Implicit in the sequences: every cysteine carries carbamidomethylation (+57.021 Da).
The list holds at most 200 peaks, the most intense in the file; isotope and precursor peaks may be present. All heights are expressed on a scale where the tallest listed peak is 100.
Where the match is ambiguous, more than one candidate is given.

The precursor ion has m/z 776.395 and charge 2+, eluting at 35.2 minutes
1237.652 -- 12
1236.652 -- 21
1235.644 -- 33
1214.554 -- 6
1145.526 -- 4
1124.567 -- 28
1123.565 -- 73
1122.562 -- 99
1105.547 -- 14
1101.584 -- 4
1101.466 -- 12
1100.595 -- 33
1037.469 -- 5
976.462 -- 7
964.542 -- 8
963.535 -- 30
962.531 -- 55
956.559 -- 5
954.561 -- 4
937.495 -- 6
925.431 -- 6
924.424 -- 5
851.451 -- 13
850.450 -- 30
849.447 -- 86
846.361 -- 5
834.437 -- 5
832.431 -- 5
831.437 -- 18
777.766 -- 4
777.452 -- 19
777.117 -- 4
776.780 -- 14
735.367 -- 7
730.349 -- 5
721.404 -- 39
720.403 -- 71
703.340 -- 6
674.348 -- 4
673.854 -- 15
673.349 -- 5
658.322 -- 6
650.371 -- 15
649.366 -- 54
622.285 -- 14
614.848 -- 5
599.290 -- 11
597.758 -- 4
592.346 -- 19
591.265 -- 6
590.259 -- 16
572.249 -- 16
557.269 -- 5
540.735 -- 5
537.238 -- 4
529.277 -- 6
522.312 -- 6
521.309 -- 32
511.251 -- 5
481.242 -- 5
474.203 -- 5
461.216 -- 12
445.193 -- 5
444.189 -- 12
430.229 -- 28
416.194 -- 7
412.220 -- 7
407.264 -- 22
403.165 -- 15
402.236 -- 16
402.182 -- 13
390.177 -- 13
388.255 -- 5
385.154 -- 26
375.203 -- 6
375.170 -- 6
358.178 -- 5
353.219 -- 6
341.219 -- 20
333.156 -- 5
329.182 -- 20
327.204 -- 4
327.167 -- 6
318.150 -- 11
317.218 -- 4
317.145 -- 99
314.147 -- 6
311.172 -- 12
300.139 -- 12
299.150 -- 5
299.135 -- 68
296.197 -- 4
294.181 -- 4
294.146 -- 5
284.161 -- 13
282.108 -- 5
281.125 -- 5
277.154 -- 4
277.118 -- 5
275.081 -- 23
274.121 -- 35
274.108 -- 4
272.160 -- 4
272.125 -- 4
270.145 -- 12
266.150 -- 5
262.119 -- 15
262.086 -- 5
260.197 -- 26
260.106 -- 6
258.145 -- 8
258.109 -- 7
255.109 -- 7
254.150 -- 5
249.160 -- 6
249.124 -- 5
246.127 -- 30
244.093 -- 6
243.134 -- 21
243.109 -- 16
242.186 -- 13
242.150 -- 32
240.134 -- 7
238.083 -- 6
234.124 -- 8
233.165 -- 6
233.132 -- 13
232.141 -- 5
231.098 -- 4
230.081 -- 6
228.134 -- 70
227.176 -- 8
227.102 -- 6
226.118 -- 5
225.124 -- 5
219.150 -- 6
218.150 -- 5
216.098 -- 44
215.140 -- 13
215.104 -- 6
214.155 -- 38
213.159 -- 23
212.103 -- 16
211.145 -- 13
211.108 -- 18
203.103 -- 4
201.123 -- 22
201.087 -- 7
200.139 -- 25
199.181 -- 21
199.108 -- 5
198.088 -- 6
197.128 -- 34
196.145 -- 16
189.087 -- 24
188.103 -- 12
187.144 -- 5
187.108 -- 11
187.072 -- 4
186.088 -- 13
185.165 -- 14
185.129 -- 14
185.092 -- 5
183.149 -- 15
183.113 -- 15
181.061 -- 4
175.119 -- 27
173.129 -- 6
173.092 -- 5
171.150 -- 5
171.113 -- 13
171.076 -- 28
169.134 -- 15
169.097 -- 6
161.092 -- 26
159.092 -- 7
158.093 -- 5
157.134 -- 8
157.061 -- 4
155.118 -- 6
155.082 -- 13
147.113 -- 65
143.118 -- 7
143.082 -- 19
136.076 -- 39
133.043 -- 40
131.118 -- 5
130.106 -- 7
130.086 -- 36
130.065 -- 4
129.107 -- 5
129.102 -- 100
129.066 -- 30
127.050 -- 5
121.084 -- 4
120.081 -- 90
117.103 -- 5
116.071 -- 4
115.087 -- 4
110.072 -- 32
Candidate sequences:
1) TSQICIEAGANFIK, probability 99%
Modified residues: only the fixed ones | Chemical formula: C67H110N18O22S | Monoisotopic mass: 1550.7763 Da | Intensity explained: 62% | From protein: Deoxyribose-phosphate aldolase (deoC, B6ENG3) | Species: Aliivibrio salmonicida | Observed mass: 1550.775 Da | Order taken from the database: T1-S2
Interpreted peaks: immonium F 120.081, immonium F M+1 121.084, int. AG 129.066, y1-H2O 129.102, y1-NH3 130.086, immonium C(cam) 133.043, y1 147.113, int. AN-CO 158.093, a2 161.092, b2-H2O 171.076, int. EA-CO 173.092, int. AN 186.088, int. SQ-CO 188.103, b2 189.087, int. SQ-H2O 198.088, int. EA 201.087, int. QI-CO 214.155, int. IE-CO 215.140, int. SQ 216.098, int. IE-H2O 225.124, int. NF-CO 234.124, int. QI 242.150, y2-H2O 242.186, int. GAN 243.109, int. IE 243.134, int. IC-CO 246.127, int. EAG 258.109, y2 260.197, int. NF 262.119, int. IC 274.121, b3-H2O 299.135, b3-H2O M+1 300.139, int. SQI-H2O 311.172, int. AGAN 314.147, b3 317.145, b3 M+1 318.150, int. SQI 329.182, int. ANF 333.156, int. NFI 375.203, int. CIE-H2O 385.154, int. GANF 390.177, int. QIC 402.182, a4 402.236, int. CIE 403.165, y3 407.264, b4-H2O 412.220, b4 430.229, int. CIEA 474.203, y4 521.309, y4 M+1 522.312, b5-H2O 572.249, b5 590.259, b5 M+1 591.265, y5 592.346, y6 649.366, y6 M+1 650.371, y12-H2O++ 673.349, b6 703.340, y7 720.403, y7 M+1 721.404, y8-H2O 831.437, y8 849.447, y8 M+1 850.450, y8 M+2 851.451, y9 962.531, y9 M+1 963.535, y9 M+2 964.542, y10 1122.562, y10 M+1 1123.565, y10 M+2 1124.567, b11 1145.526, y11 1235.644, y11 M+1 1236.652, y11 M+2 1237.652
Another precursor seems to contribute: SGKYDAIVCNFPNCDMVGHTGVYEAAVK [z=4] - y3 317.218, y4 388.255, b6 622.285, b7 735.367, b8 834.437, y9 937.495

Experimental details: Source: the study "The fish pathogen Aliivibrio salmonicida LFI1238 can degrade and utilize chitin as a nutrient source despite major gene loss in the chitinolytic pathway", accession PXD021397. The sample under study is from Aliivibrio salmonicida LFI1238. Sample conditions: strain: LFI1238; medium: minimal medium with 1% beta-chitin as sole carbon source; time: mid-exponential phase. Proteolysis: trypsin. The spectra come from Q Exactive, and fragmentation was by HCD.